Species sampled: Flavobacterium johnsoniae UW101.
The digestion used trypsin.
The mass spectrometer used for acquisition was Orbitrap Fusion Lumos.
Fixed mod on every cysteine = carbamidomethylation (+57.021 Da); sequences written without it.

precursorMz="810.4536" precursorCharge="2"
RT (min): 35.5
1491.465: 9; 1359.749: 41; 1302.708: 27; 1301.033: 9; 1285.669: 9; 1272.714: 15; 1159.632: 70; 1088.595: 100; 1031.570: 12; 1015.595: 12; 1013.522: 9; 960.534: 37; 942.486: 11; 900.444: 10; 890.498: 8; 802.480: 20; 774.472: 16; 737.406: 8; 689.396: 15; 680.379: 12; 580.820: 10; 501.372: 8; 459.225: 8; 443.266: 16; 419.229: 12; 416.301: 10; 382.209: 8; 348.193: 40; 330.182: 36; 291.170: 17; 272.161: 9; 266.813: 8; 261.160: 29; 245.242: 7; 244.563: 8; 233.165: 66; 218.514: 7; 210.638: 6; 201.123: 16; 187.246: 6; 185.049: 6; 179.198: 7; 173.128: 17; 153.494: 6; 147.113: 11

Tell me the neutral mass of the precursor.
1618.893 Da = 2 × (m/z − 1.00728).

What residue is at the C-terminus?
K = lysine.

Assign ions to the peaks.
147.113 is y1, 173.128 is int. IS-CO, 201.123 is int. IS, 233.165 is a2, 261.160 is b2, 272.161 is int. SIA, 330.182 is b3-H2O, 348.193 is b3, 443.266 is b4-H2O, 501.372 is y4, 680.379 is y14++, 737.406 is b15++, 774.472 is y7, 960.534 is y9, 1031.570 is y10, 1088.595 is y11, 1159.632 is y12, 1272.714 is y13, 1359.749 is y14

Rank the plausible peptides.
FISIAGAGESADKLLK
How sure: 99%

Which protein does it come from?
Peptidase family S33 (Fjoh_1717, A5FJ69), residues 161 to 176.

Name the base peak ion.
m/z 1088.595 corresponds to y11, i.e. the last 11 residues (GAGESADKLLK), charge 1+.

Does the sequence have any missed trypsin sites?
n = 1; after K13.

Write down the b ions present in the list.
b2, b3 and b15.